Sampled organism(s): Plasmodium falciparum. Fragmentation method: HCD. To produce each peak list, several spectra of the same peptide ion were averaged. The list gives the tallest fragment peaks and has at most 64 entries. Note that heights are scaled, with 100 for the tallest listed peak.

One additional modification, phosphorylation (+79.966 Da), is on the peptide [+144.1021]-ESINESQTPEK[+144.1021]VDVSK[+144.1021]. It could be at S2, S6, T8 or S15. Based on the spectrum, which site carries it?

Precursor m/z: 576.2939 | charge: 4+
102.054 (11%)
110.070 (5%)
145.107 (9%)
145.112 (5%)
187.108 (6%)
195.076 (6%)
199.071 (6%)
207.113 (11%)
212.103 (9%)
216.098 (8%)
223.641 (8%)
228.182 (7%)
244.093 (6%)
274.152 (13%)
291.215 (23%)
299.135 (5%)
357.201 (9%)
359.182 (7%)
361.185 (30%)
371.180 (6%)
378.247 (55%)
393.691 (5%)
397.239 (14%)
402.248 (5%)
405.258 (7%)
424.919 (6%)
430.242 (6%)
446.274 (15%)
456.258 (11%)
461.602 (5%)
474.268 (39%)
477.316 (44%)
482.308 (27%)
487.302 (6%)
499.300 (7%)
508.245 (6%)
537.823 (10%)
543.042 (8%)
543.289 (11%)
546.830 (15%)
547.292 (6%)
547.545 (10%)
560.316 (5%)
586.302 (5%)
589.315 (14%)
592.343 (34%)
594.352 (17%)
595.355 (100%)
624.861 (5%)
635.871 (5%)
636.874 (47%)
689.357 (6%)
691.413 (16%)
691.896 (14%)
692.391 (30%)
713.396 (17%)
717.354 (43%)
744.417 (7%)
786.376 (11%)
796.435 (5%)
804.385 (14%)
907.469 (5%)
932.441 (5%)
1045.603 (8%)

Placement on T8 fits b6 at 804.385 and b7 at 932.441; placement on S6 does not. Putting the modification on T8 matches b2 at 361.185, b3 at 474.268 and b5 at 717.354; putting it on S2 does not. When tested against y2 at 378.247, y3 at 477.316 and y8++ at 595.355, the placement at T8 holds and the placement at S15 does not. The modification is assigned to T8: [+144.1021]-ESINESQT[+79.9663]PEK[+144.1021]VDVSK[+144.1021].

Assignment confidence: firm, 98%
Explained peaks:
  595.355 y8++
  378.247 y2
  636.874 y9-H3PO4++
  477.316 y3
  717.354 b5
  474.268 b3
  592.343 y4
  361.185 b2
  482.308 y6++
  291.215 y1
  713.396 int(PEK[+144.1021]VD)
  691.413 y5
  546.830 y7++
  446.274 a3
  804.385 b6
  397.239 y8+++
  274.152 b1
  102.054 immonium E
  786.376 b6-H2O
  456.258 b3-H2O
  537.823 y7-H2O++
  145.107 cleaved tag
  216.098 int(SQ)
  744.417 y11-H3PO4++
  499.300 int(PEK[+144.1021])
  487.302 int(K[+144.1021]VD)
  244.093 int(NE)
  689.357 a5
  187.108 int(VS)
  932.441 b7
  402.248 int(EK[+144.1021])